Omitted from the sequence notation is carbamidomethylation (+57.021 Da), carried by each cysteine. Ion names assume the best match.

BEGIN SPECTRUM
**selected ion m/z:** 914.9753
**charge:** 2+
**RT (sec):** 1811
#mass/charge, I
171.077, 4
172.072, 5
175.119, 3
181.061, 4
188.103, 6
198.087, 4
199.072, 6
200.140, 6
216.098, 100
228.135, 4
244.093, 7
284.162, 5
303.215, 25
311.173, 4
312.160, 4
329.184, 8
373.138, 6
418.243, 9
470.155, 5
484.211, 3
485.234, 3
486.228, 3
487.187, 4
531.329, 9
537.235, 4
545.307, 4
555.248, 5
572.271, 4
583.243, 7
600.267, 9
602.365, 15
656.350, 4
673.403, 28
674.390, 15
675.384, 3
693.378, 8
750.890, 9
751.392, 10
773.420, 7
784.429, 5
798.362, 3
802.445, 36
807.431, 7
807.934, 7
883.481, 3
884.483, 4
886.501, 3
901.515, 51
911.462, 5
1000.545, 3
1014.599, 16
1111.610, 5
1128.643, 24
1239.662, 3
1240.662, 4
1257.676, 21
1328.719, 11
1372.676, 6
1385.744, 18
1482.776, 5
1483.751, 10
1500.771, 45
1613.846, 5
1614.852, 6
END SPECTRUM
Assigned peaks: 303.215 = y2 | 418.243 = y3 | 531.329 = y4 | 602.365 = y5 | 673.403 = y6 | 802.445 = y7 | 901.515 = y8 | 1014.599 = y9 | 1128.643 = y10 | 1257.676 = y11 | 1328.719 = y12 | 1385.744 = y13 | 693.378 = y13++ | 1500.771 = y14 | 750.890 = y14++ | 1613.846 = y15 | 807.431 = y15++ | 216.098 = b2 | 329.184 = b3 | 572.271 = b6 | 784.429 = y7-H2O | 884.483 = y8-NH3 | 1111.610 = y10-NH3 | 1240.662 = y11-NH3 | 656.350 = y12-NH3++ | 1483.751 = y14-NH3 | 198.087 = b2-H2O | 199.072 = b2-NH3 | 311.173 = b3-H2O | 312.160 = b3-NH3 | 555.248 = b6-NH3 | 188.103 = a2 | 200.140 = internal-NI-CO | 228.135 = internal-NI | 244.093 = internal-EN | 373.138 = internal-N(deam)GAE | 751.392 = y14++ iso1 | 807.934 = y15++ iso1 | 1614.852 = y15 iso1
Peptide candidates:
1) TNIN(deam)GAENIVEAAIDRK | 99%
Molecular formula: C76H129N23O29; Theoretical neutral mass: 1827.9327 Da; Mass error: +1.9 ppm; Matched intensity: 82%; Bond coverage: 14 of 16; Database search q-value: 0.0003; Source protein: UDP-N-acetylglucosamine 4,6-dehydratase (pseB, D5RFG3); Residues: 107-123; Measured neutral mass: 1827.936 Da; Residues whose order the peaks leave open: T1-N2, R16-K17

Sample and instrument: Sample from Fusobacterium nucleatum subsp. nucleatum ATCC 23726. The sample: strain: ATCC 23726. Protease: trypsin. Acquired on Orbitrap Fusion with HCD.